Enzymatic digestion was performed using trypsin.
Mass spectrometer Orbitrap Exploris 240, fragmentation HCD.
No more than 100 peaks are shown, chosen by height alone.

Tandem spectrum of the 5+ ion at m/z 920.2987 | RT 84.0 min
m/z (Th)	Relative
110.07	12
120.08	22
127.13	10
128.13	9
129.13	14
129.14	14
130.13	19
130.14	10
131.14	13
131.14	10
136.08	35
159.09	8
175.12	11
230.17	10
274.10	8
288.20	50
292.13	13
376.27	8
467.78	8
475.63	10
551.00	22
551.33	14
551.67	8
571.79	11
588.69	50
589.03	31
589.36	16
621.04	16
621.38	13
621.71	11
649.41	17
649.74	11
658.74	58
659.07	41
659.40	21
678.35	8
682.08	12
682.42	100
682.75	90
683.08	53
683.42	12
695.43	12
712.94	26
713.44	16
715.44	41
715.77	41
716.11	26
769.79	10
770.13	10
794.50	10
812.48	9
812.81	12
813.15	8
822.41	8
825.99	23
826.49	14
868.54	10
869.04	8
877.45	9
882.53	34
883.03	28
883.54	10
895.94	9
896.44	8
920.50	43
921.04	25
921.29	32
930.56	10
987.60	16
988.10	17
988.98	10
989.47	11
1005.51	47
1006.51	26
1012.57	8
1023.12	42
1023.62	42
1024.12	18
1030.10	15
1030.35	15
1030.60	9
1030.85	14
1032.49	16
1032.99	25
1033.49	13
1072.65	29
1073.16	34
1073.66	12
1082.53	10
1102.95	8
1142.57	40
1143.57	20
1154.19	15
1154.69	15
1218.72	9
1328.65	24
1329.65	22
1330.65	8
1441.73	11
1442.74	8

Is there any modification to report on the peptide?
Yes, it carries a TMT 6/10/11-plex tag on the N-terminus, a TMT 6/10/11-plex tag on K3 and a TMT 6/10/11-plex tag on K5.

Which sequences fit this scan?
(+229.16)-EVK(+229.16)DK(+229.16)HPELPLAVYQVSGEFAMLWHGAQAGAFDLR
Match confidence: 0.99
Other candidates: none

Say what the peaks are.
b12+++ = 682.42 | b12+++ M+1 = 682.75 | b11+++ = 658.74 | b12+++ M+2 = 683.08 | y2+ = 288.20 | b9+++ = 588.69 | y10+ = 1005.51 | b12++ = 1023.12 | b12++ M+1 = 1023.62 | b13+++ = 715.44 | b13+++ M+1 = 715.77 | b11+++ M+1 = 659.07 | y11+ = 1142.57 | imm Y = 136.08 | b9++ = 882.53 | b13++ M+1 = 1073.16 | b9+++ M+1 = 589.03 | b13++ = 1072.65 | b9++ M+1 = 883.03 | b13+++ M+2 = 716.11 | b6++ = 712.94 | y10+ M+1 = 1006.51 | y19++ M+1 = 1032.99 | y12+ = 1328.65 | b8++ = 825.99 | b8+++ = 551.00 | imm F = 120.08 | y12+ M+1 = 1329.65 | b11+++ M+2 = 659.40 | y11+ M+1 = 1143.57 | tag reporter = 130.13 | b12++ M+2 = 1024.12 | b11++ M+1 = 988.10 | b9+++ M+2 = 589.36 | y19++ = 1032.49 | b10+++ = 621.04 | b11++ = 987.60 | b6++ M+1 = 713.44 | b14++ = 1154.19 | b14++ M+1 = 1154.69 | tag reporter = 129.14 | b8++ M+1 = 826.49 | tag reporter = 129.13 | b8+++ M+1 = 551.33 | y19++ M+2 = 1033.49 | b10+++ M+1 = 621.38 | tag reporter = 131.14 | internal YQ = 292.13 | b12+++ M+3 = 683.42 | b15+++ M+1 = 812.81 | imm H = 110.07 | b13++ M+2 = 1073.66 | y1+ = 175.12 | y18++ M+1 = 989.47 | y13+ = 1441.73 | b10+++ M+2 = 621.71 | y11++ = 571.79 | b6+++ = 475.63 | b14+++ = 769.79 | b4+ = 930.56 | tag reporter = 127.13 | b9++ M+2 = 883.54 | tag reporter = 131.14 | tag reporter = 130.14 | intact tag = 230.17 | b14+++ M+1 = 770.13 | y18++ = 988.98 | b15+++ = 812.48 | y8+ = 877.45 | tag reporter = 128.13 | y16++ = 895.94 | internal SGE = 274.10 | y15++ = 822.41 | b15+++ M+2 = 813.15 | y12+ M+2 = 1330.65 | b8+++ M+2 = 551.67 | y13+ M+1 = 1442.74 | imm W = 159.09 | y6+ = 678.35 | y16++ M+1 = 896.44

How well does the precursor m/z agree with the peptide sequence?
The calculated m/z equals 920.2985; accordingly, the error equals +0.2 ppm.